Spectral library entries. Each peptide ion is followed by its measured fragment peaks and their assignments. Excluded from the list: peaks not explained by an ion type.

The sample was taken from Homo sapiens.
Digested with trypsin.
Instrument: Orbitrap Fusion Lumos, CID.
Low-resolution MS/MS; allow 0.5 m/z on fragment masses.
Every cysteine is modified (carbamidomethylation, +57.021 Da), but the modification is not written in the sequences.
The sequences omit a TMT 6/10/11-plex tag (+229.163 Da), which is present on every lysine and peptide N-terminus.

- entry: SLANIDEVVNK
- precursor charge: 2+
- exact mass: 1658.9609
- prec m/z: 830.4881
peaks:
    843.47;100 [b(6)]
    615.43;89 [b(4)]
    728.46;75 [b(5)]
    490.42;65 [y(2)]
    376.28;61 [y(1)]
    817.59;58 [y(5)]
    430.27;58 [b(2)]
    589.44;55 [y(3)]
    972.57;48 [b(7)]
    1159.66;44 [y(8)]
    1071.62;44 [b(8)]
    932.51;43 [y(6)]
    729.48;43 [b(5) iso1]
    317.28;38 [b(1)]
    501.36;38 [b(3)]
    1230.76;37 [y(9)]
How sure: 0.99

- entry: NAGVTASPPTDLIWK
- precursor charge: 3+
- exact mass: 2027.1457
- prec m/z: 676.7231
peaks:
    734.07;100 [b(13)++]
    562.39;98 [y(2)]
    599.95;48 [y(8)++]
    830.49;42 [b(7)]
    376.29;34 [y(1)]
    827.08;28 [b(14)++]
    743.48;22 [b(6)]
    812.51;18 [b(7)-H2O]
    571.41;17 [b(4)]
    542.35;13 [y(7)-H2O++]
    725.04;12 [b(13)-H2O++]
    643.55;8 [y(9)++]
    831.47;6 [b(7) iso1]
    744.49;5 [b(6) iso1]
    415.69;5 [b(7)++]
    1198.79;5 [y(8)]
    655.44;4 [b(5)-NH3]
    590.97;3 [y(8)-H2O++]
    544.35;3 [y(2)-H2O]
    377.27;3 [y(1) iso1]
    1101.71;3 [y(7)]
How sure: 0.99

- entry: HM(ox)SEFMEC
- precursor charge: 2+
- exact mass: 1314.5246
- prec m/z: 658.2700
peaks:
    569.27;100 [b(7)++]
    1008.55;54 [b(6)]
    1137.57;35 [b(7)]
    439.19;29 [y(3)]
    877.45;25 [b(5)]
    290.12;17 [y(2)-H2O]
    504.79;15 [b(6)++]
    730.38;14 [b(4)]
    649.26;14 [prec-H2O++]
    586.27;9 [y(4)]
    308.14;8 [y(2)]
    601.33;4 [b(3)]
    514.30;3 [b(2)]
    367.18;2 [b(1)]
    365.71;2 [b(4)++]
    802.31;2 [y(6)]
How sure: 0.99